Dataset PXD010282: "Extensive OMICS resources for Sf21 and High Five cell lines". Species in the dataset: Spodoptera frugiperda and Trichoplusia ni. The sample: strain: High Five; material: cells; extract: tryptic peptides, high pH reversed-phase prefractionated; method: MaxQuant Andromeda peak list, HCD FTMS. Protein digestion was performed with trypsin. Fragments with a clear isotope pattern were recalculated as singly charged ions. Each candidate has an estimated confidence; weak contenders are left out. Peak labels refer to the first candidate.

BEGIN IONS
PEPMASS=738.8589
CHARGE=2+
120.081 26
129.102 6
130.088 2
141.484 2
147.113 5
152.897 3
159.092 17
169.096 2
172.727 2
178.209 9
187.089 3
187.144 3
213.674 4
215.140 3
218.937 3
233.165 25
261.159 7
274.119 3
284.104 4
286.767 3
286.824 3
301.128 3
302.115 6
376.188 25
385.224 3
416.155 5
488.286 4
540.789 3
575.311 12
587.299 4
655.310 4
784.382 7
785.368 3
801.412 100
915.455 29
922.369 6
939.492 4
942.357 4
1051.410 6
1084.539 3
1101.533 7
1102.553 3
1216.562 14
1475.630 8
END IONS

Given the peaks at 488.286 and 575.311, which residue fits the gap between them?
Taking the difference yields 87.025, in agreement with serine (S), residue mass 87.032.

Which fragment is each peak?
- 801.412: y7
- 915.455: y8
- 120.081: immonium F
- 376.188: b3
- 233.165: a2
- 159.092: immonium W
- 1216.562: y10
- 575.311: y5
- 784.382: y7-NH3
- 261.159: b2
- 1101.533: y9
- 129.102: y1-H2O
- 302.115: internal DW
- 147.113: y1
- 416.155: internal DWN
- 488.286: y4
- 655.310: internal PESNNL
- 274.119: internal DW-CO
- 301.128: internal WN
- 130.088: y1-NH3

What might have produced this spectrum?
#1 LFDWNPESNNLK - 0.99